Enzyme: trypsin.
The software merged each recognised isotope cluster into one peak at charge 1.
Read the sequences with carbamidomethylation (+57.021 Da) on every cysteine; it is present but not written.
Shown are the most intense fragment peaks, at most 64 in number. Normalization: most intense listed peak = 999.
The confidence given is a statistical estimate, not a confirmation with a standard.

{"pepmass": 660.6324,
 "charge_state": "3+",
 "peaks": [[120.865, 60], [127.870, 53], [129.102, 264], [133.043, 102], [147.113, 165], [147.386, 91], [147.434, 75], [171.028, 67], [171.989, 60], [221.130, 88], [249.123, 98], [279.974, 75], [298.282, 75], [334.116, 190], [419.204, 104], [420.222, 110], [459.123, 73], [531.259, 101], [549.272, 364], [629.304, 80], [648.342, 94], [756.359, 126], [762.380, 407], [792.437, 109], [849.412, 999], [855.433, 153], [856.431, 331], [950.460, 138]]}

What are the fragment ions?
y1 +K (147.11) | y3 +CI (420.22) | y4 +E (549.27) | y5 +V (648.34) | y6 +N (762.38) | y7 +S (849.41) | y8 +T (950.46) | b6 (756.36) | y1-H2O (129.10) | y4-H2O (531.26) | int. TF-CO (221.13) | int. TF (249.12) | imm C(cam) (133.04)

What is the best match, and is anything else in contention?
KYTFTDNCTSNVECIK
Est. probability: 0.99

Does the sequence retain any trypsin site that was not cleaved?
After K1; 1 in total.

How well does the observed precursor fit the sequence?
Theoretical m/z 660.6328; mass error -0.6 ppm.

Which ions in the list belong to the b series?
b6.